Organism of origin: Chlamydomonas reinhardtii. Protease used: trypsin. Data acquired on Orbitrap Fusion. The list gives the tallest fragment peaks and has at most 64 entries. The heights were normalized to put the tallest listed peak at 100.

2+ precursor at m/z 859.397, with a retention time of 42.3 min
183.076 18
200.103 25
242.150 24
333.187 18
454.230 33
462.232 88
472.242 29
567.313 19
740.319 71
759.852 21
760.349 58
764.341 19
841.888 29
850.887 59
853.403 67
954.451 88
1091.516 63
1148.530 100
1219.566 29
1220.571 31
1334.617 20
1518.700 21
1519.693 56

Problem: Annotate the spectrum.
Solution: b2-NH3 (183.076) | b2 (200.103) | y3 (333.187) | y4 (462.232) | y6 (740.319) | y15++ (759.852) | b9 (764.341) | prec-NH3++ (850.887) | y7 (853.403) | y8 (954.451) | y9 (1091.516) | y10 (1148.530) | y11 (1219.566) | y11 iso1 (1220.571) | y15 (1518.700)

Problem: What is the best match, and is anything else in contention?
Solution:
- AQGGANAGHTIYDETGR (high, 99%)